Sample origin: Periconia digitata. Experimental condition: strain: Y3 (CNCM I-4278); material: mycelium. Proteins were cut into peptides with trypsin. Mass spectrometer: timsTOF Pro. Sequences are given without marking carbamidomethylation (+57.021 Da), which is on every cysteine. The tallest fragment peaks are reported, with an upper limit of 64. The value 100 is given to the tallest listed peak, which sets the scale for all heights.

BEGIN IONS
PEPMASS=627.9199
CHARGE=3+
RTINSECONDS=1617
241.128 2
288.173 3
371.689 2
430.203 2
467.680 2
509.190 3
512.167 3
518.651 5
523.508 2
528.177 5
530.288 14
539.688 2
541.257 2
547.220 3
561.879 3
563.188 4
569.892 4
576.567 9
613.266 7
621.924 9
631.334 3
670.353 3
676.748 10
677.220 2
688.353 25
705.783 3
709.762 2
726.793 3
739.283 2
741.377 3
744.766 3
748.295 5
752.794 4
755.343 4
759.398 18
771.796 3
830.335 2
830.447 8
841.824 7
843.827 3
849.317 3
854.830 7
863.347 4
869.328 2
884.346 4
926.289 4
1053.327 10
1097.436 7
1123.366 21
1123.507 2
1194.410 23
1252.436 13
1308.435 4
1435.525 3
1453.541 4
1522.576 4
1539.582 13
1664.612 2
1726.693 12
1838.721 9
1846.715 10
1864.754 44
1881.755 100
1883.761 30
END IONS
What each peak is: y8-17^2+ 371.689, b4 430.203, y5 530.288, precursor-18^3+ 621.924, y6 631.334, y7-18 670.353, y7 688.353, y13^2+ 726.793, y8-18 741.377, y8 759.398, y9 830.447, y15-17^2+ 854.830, y15^2+ 863.347, b9 1123.366, b10 1194.410, y13-17 1435.525, y14-17 1522.576, y14 1539.582, precursor 1881.755
Peptide call: GVWSYYDQAAGTPTGQK + an iron(III) ion in place of three protons (+52.911 Da) (site open), fairly high
Organism: Periconia digitata